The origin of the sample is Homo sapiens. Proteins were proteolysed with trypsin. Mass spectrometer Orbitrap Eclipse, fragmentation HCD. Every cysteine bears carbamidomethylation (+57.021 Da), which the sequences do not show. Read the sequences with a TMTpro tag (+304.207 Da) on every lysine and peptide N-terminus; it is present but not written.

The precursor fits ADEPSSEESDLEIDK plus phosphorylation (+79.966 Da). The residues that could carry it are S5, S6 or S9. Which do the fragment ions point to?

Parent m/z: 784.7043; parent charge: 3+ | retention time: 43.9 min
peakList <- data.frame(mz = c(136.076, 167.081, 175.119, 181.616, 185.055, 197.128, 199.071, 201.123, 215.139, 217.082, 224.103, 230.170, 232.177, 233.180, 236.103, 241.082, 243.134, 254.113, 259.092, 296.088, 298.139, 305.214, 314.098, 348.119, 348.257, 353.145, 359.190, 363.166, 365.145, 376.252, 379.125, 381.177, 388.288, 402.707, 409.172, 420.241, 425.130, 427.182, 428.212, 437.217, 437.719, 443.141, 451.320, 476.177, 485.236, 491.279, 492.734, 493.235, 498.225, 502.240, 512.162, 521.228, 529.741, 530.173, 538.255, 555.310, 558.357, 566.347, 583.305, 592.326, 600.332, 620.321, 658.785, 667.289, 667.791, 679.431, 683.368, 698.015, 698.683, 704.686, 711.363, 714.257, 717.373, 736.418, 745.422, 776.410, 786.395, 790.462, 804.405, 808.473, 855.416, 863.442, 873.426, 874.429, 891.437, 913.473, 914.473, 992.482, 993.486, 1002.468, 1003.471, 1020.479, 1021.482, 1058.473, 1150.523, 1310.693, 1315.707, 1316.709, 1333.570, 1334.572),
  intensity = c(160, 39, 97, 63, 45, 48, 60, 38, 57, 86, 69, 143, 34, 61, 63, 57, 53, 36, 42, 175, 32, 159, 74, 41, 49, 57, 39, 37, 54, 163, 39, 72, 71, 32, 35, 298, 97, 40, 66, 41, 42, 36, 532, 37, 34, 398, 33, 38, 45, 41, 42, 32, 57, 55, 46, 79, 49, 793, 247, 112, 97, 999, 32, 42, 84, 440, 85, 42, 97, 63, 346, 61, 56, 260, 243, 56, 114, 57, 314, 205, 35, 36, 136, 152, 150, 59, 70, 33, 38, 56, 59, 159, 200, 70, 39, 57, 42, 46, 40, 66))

The modification sits at S9, so the peptide is ADEPSSEES(+79.97)DLEIDK. The modification must be on S9, not on S6, to fit b6+ at 891.437 and b7+ at 1020.479. A modification at S9 accounts for b5+ at 804.405, b6+ at 891.437 and b7+ at 1020.479, whereas one at S5 does not.

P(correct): 0.99
Assignments:
199.071	SE-H2O internal
215.139	LE-CO internal
217.082	SE internal
241.082	EE-H2O internal
243.134	LE internal
259.092	EE internal
305.214	whole tag
348.257	a1+
376.252	b1+
451.320	y1+
491.279	b2+
566.347	y2+
592.326	a3+
620.321	b3+
679.431	y3+
717.373	b4+
776.410	a5+
786.395	b5-H2O+
790.462	y4-H2O+
804.405	b5+
808.473	y4+
863.442	a6+
873.426	b6-H2O+
874.429	b6-H2O+ isotope
891.437	b6+
992.482	a7+
993.486	a7+ isotope
1002.468	b7-H2O+
1003.471	b7-H2O+ isotope
1020.479	b7+
1021.482	b7+ isotope
1333.570	b10-H3PO4+